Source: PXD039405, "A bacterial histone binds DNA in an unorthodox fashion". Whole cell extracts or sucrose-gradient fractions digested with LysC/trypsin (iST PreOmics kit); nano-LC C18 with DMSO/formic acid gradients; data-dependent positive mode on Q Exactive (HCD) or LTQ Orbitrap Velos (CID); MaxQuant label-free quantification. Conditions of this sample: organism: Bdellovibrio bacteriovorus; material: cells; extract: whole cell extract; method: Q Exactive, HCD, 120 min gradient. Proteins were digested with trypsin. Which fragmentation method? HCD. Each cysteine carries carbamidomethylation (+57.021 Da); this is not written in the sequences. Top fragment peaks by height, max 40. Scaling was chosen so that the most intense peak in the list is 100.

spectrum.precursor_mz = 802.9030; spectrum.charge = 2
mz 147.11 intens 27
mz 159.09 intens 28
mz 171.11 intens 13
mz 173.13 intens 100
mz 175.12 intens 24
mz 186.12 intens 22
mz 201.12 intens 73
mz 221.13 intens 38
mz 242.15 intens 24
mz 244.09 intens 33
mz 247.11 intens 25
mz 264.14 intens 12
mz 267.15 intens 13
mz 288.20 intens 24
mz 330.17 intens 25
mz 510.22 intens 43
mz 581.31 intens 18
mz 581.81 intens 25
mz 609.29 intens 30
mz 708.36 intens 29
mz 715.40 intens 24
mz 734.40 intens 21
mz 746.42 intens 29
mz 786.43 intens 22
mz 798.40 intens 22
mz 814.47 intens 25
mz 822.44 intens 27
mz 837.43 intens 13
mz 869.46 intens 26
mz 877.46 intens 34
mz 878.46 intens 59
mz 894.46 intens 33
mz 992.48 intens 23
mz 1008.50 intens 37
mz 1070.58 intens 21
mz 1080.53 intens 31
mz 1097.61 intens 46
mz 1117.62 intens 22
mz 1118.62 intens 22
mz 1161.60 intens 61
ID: SLENPWGLVVSEM(ox)K
Conf.: 0.99
Runners-up: nothing close
Mods: oxidation on M13 | Elemental formula: C71H113N17O23S | Precursor mass error: -0.1 ppm | Matched intensity: 45% | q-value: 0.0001 | Protein: Uncharacterized protein (B9G79_12480, A0A1Z3NA25) | Precursor neutral mass: 1603.791 Da
Ion assignments: y_1 (147.11); imm. W (159.09); internal-GL (171.11); a_2 (173.13); b_2 (201.12); internal-EN (244.09); b_3 (330.17); y_4 (510.22); y_5 (609.29); y_6 (708.36); y_8-CH4SO (814.47); y_8 (878.46); y_10 (1161.60)